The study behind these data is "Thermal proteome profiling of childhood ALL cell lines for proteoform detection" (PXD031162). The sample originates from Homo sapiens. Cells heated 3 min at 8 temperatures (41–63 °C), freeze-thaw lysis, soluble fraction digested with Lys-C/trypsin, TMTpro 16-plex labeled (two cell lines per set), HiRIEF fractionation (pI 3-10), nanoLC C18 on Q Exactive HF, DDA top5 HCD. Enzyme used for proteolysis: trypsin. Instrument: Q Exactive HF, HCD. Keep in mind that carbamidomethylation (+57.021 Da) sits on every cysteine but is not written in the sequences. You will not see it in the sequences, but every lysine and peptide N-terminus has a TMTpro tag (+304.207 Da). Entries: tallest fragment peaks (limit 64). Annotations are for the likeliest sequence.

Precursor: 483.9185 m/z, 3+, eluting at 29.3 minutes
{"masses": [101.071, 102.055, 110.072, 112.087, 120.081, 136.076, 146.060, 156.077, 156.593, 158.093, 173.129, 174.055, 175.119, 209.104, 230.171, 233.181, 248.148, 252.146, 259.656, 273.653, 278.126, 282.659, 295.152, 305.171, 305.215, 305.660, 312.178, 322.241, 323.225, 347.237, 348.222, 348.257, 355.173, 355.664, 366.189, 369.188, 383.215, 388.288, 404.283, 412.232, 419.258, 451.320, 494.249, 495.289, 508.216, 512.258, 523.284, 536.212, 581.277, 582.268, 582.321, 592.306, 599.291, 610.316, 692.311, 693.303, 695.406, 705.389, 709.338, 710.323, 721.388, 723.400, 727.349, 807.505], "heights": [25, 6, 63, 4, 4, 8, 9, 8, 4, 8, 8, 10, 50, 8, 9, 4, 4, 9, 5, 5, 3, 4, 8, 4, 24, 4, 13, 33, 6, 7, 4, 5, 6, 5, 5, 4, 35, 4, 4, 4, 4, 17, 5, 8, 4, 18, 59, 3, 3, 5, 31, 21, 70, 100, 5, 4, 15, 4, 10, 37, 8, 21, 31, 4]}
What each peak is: 175.119 [y1], 312.178 [y2], 156.593 [y2++], 383.215 [y3], 512.258 [y4], 599.291 [y5], 727.349 [y6], 523.284 [b1], 610.316 [b2], 723.400 [b3], 158.093 [y1-NH3], 295.152 [y2-NH3], 366.189 [y3-NH3], 494.249 [y4-H2O], 581.277 [y5-H2O], 582.268 [y5-NH3], 709.338 [y6-H2O], 710.323 [y6-NH3], 355.173 [y6-H2O++], 355.664 [y6-NH3++], 592.306 [b2-H2O], 705.389 [b3-H2O], 495.289 [a1], 582.321 [a2], 695.406 [a3], 209.104 [int(AH)], 101.071 [Q immonium], 102.055 [E immonium], 110.072 [H immonium], 112.087 [R-NH3 immonium], 305.215 [whole tag]
Proposed peptides:
#1 W[+31.9898]SLQSEAHR (fairly high)
Precursor mass error: +0.3 ppm; Bonds covered: 8 of 8; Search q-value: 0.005; Source protein: Fascin (FSCN1, Q16658); Location: 101-109; Observed mass: 1448.734 Da